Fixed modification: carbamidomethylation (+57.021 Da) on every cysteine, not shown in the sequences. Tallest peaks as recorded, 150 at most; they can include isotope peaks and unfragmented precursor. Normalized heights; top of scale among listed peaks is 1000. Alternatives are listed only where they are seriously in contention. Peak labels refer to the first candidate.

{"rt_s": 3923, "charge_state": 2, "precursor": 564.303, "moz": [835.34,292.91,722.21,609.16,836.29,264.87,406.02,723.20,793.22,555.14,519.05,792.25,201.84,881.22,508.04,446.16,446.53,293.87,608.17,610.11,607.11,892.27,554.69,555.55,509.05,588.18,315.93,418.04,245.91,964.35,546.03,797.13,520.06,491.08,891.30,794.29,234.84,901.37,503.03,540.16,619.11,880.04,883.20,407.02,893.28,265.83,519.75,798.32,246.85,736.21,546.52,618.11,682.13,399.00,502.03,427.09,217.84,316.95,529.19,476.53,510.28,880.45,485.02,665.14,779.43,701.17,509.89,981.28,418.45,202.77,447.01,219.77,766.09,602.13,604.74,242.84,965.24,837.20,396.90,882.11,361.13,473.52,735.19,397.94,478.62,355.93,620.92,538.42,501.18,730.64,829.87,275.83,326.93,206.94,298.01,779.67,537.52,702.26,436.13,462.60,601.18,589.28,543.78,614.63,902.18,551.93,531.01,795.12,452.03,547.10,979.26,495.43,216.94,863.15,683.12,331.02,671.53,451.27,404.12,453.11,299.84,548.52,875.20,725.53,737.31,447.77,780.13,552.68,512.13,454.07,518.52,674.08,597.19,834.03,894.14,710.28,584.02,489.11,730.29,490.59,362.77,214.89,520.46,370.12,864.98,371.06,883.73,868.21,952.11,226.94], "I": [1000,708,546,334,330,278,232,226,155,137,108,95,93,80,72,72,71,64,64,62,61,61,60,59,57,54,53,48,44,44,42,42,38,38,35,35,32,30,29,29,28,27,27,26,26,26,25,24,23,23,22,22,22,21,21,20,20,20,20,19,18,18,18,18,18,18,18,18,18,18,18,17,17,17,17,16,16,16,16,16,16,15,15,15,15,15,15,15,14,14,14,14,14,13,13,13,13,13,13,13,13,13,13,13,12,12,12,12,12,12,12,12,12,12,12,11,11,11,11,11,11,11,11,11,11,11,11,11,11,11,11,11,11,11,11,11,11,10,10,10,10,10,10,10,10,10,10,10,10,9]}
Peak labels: 446.16 y4, 609.16 y5 +Y, 722.21 y6 +I, 835.34 y7 +I, 964.35 y8 +E, 292.91 b2 +YE, 406.02 b3 +I, 519.05 b4 +I, 682.13 b5 +Y, 797.13 b6 +D, 892.27 b7-H2O, 264.87 a2, 555.14 parent-H2O(2+), 407.02 b3 iso1, 610.11 y5 iso1, 683.12 b5 iso1, 723.20 y6 iso1, 798.32 b6 iso1, 836.29 y7 iso1, 893.28 b7-H2O iso1, 965.24 y8 iso1
Peptide matches: {"YEIIYDLAK": "99%"}
PTMs: none
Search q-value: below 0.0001
Residues the ladder does not order: L7-K9

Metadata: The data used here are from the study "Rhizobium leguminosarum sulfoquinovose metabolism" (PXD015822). Derived from Rhizobium cf. leguminosarum. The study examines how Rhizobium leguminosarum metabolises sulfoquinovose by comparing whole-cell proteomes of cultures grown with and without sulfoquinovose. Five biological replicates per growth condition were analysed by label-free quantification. Sample details: material: whole cell lysate; treatment: sulfoquinovose. Digest: trypsin. For these measurements the instrument was LTQ Orbitrap Elite and fragmentation was done by CID. Expect fragment mass errors of up to 0.5 m/z.